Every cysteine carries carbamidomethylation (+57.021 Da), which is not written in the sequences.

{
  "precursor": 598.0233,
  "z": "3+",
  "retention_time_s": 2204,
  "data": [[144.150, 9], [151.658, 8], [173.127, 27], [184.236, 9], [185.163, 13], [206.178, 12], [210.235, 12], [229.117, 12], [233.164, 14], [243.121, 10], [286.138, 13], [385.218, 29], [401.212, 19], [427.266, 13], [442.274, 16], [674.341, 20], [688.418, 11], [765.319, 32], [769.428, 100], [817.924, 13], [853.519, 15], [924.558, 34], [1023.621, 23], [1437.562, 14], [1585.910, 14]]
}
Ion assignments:
769.428 → y8+
385.218 → y8++
853.519 → b9+
427.266 → b9++
924.558 → b10+
1023.621 → b11+
233.164 → b4-NH3++
What it could be:
#1 RVLIVGSAGAVPGALAGQR, uncertain
Measured neutral mass: 1791.048 Da

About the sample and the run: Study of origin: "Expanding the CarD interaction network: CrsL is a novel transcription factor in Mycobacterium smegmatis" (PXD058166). The sample is from Mycolicibacterium smegmatis. Experimental condition: material: cells; genotype: CarD-FLAG; treatment: anhydrotetracycline induction; dose: 1 ng/mL anhydrotetracycline; time: stationary phase (24 h); medium: Middlebrook 7H9 with 0.2% glycerol and 0.05% Tween 80; extract: anti-FLAG immunoprecipitation eluate. The protein sample was treated with trypsin for digestion. Which instrument and fragmentation? Orbitrap Fusion Lumos and HCD.